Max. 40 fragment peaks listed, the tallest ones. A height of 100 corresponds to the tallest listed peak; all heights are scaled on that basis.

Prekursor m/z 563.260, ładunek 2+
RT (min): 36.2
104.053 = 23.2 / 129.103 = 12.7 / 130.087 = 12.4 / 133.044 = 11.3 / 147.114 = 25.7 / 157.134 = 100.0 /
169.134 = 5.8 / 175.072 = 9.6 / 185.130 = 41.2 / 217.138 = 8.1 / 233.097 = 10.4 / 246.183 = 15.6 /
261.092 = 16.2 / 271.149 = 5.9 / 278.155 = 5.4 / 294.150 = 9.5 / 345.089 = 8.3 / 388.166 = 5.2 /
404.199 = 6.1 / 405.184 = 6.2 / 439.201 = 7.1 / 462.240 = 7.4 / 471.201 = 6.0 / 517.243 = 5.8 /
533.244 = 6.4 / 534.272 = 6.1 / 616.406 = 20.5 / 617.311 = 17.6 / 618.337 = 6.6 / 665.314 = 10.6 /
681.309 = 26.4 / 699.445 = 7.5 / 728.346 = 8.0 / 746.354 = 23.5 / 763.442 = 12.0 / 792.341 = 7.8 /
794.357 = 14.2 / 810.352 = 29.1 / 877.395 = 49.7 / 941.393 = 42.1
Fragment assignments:
- imm M, 104.053
- y1-H2O, 129.103
- y1-NH3, 130.087
- y1, 147.114
- a2, 157.134
- b2, 185.130
- ME-CO internal, 233.097
- ME internal, 261.092
- y2, 294.150
- MQQ internal, 388.166
- y3-H2O, 404.199
- y3-NH3, 405.184
- y7-CH4SO 2+, 439.201
- y7 2+, 471.201
- y4-NH3, 533.244
- y5-CH4SO, 617.311
- y5, 681.309
- y6-CH4SO, 746.354
- y6-H2O, 792.341
- y6, 810.352
- y7-CH4SO, 877.395
- y7, 941.393
Best hit: ALMEMQQM[+15.9949]K
Certainty: more likely than not
Other possibilities: ALMEM[+15.9949]QQMK, less likely
Localization is not certain.
From protein: Fibrinogen alpha chain (FGA, A0A6J2DLB9)
Residues: 250-258
Protein's organism: Zalophus californianus

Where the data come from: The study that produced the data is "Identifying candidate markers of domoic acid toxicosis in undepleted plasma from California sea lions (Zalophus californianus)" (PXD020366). The sample originates from Zalophus californianus. Experimental condition: material: plasma, undepleted. The sample was digested using trypsin. The spectra were recorded on Orbitrap Fusion Lumos.